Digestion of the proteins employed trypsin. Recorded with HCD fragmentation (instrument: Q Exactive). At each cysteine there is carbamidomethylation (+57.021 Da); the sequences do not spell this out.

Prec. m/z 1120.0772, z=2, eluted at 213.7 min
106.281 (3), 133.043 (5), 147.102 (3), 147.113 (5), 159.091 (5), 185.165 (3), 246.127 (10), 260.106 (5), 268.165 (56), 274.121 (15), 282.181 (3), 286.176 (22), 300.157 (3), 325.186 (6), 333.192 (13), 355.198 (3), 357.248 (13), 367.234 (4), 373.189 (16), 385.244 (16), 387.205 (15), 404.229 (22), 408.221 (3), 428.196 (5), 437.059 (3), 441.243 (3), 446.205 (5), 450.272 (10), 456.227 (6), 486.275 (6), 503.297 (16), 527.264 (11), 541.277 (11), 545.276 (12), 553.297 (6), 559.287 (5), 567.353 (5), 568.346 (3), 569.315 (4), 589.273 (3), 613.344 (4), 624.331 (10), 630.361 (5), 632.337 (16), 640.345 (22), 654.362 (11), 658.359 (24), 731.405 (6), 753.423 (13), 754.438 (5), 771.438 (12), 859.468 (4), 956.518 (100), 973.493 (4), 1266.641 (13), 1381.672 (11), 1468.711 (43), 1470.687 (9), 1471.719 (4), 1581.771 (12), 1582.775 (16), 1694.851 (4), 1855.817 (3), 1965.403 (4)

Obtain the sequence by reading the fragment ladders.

A neutral mass of 2238.140 Da follows from the precursor at m/z 1120.0772 with charge 2+.

y series, C-terminal end first, starting from the mass of water plus a proton (19.018):
y1 147.113: +128.095 = K
y2 333.192: +186.079 = W
y3 404.229: +71.037 = A
y4 503.297: +99.068 = V
y5 632.337: +129.040 = E
y6 731.405: +99.068 = V
y ion 859.468: +128.063 = possibly Q, or A + G (order not shown)
y ion 956.518: +97.050 = P
y ion 1266.641: +310.123 = possibly F + Y (order not shown)
y ion 1381.672: +115.031 = D
y ion 1468.711: +87.039 = S
Last y ion to MH+: 770.44 = a gap of unknown composition

b series, reading in from the N-terminus, initial value a proton (1.007):
b ion 286.176: +285.169 = a gap of unknown composition
b ion 385.244: +99.068 = V
b ion 545.276: +160.032 = C(+57.02)
b ion 658.359: +113.083 = L/I
b ion 771.438: +113.079 = L/I
b ion 973.493: +202.055 = possibly D + S (order not shown)

That gives [285.169]VCLLSD[310.123]P[128.063]VEVAWK; these steps do not settle the rest. Leu and Ile weigh the same, so both are written L.

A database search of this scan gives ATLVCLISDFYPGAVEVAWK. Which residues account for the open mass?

Gap 285.169 -> ATL (285.169)
Gap 310.123 -> FY (310.132)
Gap 128.063 -> GA (128.059)
Whole peptide: calculated 2238.139 Da, measured 2238.140.

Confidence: confident
Peak labels:
- immonium C(cam), 133.043
- y1, 147.113
- immonium W, 159.091
- internal CL-CO, 246.127
- internal VC, 260.106
- b3-H2O, 268.165
- internal CL, 274.121
- b3, 286.176
- internal AVE, 300.157
- internal PGAV, 325.186
- y2, 333.192
- a4, 357.248
- b4-H2O, 367.234
- internal LVC, 373.189
- b4, 385.244
- y3-NH3, 387.205
- y3, 404.229
- y4-NH3, 486.275
- y4, 503.297
- b5-H2O, 527.264
- b5, 545.276
- internal PGAVEV, 553.297
- a6, 630.361
- y5, 632.337
- b6-H2O, 640.345
- b6, 658.359
- y6, 731.405
- b7-H2O, 753.423
- b7, 771.438
- y8, 859.468
- y9, 956.518
- b9, 973.493
- y11, 1266.641
- y12, 1381.672
- y13, 1468.711
- y14, 1581.771
- y14 M+1, 1582.775
- y15, 1694.851